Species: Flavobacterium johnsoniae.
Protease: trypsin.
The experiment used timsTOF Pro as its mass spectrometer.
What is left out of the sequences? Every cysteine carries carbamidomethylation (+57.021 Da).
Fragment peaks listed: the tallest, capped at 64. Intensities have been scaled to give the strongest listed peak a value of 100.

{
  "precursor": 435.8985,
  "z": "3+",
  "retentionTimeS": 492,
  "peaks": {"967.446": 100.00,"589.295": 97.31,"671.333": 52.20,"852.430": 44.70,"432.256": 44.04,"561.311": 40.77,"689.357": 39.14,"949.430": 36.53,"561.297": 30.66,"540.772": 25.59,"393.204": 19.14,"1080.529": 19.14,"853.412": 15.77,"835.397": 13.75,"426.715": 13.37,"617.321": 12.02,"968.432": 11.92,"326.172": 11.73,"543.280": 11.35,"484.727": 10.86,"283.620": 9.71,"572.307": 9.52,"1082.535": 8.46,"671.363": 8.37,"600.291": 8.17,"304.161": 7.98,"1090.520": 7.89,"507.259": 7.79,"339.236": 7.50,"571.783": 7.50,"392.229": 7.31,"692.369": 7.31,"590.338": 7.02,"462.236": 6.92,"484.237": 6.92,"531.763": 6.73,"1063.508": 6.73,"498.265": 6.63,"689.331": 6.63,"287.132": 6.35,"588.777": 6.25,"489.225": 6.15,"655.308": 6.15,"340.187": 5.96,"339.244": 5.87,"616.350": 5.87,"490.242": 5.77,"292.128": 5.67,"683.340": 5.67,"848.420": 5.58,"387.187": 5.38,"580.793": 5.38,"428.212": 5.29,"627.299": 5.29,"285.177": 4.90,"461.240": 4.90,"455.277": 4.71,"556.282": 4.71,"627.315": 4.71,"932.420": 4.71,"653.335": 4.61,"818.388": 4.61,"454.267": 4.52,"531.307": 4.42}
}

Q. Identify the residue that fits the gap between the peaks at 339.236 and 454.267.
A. The separation is 115.031, consistent with aspartate (D) at residue mass 115.027.

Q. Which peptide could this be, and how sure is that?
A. {"KPIDYQEKER": 0.99}

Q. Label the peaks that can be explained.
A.
ion	m/z
y7	967.446
y9 2+	589.295
y6	852.430
y3	432.256
y5	689.357
y7-H2O	949.430
y4	561.297
y8 2+	540.772
y8	1080.529
y6-NH3	835.397
y6 2+	426.715
b5	617.321
internal PID	326.172
y4-H2O	543.280
b5-NH3	600.291
y2	304.161
b3	339.236
y8-H2O 2+	531.763
y8-NH3	1063.508
y2-NH3	287.132
internal YQ	292.128
internal EKE	387.187
y9-NH3 2+	580.793
b4	454.267

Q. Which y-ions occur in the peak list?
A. y2, y3, y4, y5, y6, y7, y8 and y9.

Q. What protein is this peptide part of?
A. Putative MetA-pathway of phenol degradation (SAMN05444388_105168, A0A1M5NYD2), residues 317 to 326 (other genes whose proteins hold it: 1).

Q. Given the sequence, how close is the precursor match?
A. Calculation gives m/z 435.8981, hence an error of +0.9 ppm.

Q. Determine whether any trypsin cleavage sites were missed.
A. 1; cleavage was missed after K8.